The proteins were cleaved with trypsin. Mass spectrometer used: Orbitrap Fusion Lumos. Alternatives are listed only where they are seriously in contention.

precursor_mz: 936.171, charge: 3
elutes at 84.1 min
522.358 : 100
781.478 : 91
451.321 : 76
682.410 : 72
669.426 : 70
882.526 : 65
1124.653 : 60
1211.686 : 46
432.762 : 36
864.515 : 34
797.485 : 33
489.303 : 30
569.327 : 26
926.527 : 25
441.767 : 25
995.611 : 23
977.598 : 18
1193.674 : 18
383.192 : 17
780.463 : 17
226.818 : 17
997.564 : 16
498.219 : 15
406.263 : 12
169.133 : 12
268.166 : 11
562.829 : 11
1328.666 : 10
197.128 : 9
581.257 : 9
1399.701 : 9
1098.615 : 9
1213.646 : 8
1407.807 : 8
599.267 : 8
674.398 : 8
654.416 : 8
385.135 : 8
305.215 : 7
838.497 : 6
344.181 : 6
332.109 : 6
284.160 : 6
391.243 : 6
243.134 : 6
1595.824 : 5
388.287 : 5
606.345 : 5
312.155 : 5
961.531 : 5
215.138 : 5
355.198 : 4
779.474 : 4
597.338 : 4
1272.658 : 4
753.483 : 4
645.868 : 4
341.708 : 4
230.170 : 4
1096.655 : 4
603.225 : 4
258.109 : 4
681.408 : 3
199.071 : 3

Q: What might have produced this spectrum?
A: (tmtpro)-TYLVTLESPVADDTAEQFAK(tmtpro), 0.99

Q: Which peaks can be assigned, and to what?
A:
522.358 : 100 y2
781.478 : 91 b4
451.321 : 76 y1
682.410 : 72 b3
669.426 : 70 y3
882.526 : 65 b5
1124.653 : 60 b7
1211.686 : 46 b8
432.762 : 36 ?
864.515 : 34 b5-H2O
797.485 : 33 y4
489.303 : 30 ?
569.327 : 26 b2
926.527 : 25 y5
441.767 : 25 ?
995.611 : 23 b6
977.598 : 18 b6-H2O
1193.674 : 18 b8-H2O
383.192 : 17 PVAD internal
780.463 : 17 y4-NH3
226.818 : 17 ?
997.564 : 16 y6
498.219 : 15 PVADD internal
406.263 : 12 b1
169.133 : 12 PV-CO internal
268.166 : 11 PVA internal
562.829 : 11 ?
1328.666 : 10 y9
197.128 : 9 PV internal
581.257 : 9 ?
1399.701 : 9 y10
1098.615 : 9 y7
1213.646 : 8 y8
1407.807 : 8 b10
599.267 : 8 PVADDT internal
674.398 : 8 ?
654.416 : 8 a3
385.135 : 8 ?
305.215 : 7 intact tag
838.497 : 6 ?
344.181 : 6 TLE internal
332.109 : 6 DDT internal
284.160 : 6 SPV internal
391.243 : 6 ?
243.134 : 6 LE internal
1595.824 : 5 y12
388.287 : 5 ?
606.345 : 5 ?
312.155 : 5 ?
961.531 : 5 ?
215.138 : 5 TL internal
355.198 : 4 SPVA internal
779.474 : 4 y4-H2O
597.338 : 4 ?
1272.658 : 4 ?
753.483 : 4 a4
645.868 : 4 ?
341.708 : 4 ?
230.170 : 4 ?
1096.655 : 4 a7
603.225 : 4 ?
258.109 : 4 EQ internal
681.408 : 3 ?
199.071 : 3 ?

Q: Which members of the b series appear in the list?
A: b1, b2, b3, b4, b5, b6, b7, b8 and b10.